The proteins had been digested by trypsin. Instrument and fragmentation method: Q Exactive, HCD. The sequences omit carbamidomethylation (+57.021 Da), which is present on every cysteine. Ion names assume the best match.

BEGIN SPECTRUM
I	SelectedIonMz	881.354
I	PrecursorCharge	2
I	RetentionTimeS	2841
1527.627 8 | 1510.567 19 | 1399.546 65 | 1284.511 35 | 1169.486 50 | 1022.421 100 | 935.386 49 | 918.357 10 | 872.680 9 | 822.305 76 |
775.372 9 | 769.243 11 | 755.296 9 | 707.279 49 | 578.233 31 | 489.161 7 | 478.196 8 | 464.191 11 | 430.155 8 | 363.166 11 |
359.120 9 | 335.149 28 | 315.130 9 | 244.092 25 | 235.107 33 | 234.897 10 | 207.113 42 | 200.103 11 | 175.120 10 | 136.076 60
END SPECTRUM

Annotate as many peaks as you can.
{"y1 +R": 175.120, "y2 +C": 335.149, "y3 +E": 464.191, "y4 +N": 578.233, "y5 +E": 707.279, "y6 +D": 822.305, "y7 +L": 935.386, "y8 +S": 1022.421, "y9 +F": 1169.486, "y10 +D": 1284.511, "y11 +D": 1399.546, "b2 +YA": 235.107, "b3 +Q": 363.166, "b4 +D": 478.196, "y7-NH3": 918.357, "y12-NH3": 1510.567, "y12-H2O++": 755.296, "a2": 207.113, "internal AQ": 200.103, "internal QD": 244.092, "internal AQD": 315.130, "internal QDD": 359.120, "internal AQDD": 430.155, "imm Y": 136.076}

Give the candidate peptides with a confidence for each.
YAQDDFSLDENECR, near certain

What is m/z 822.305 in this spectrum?
m/z 822.305 = y6; the last 6 residues (DENECR), charge 1+.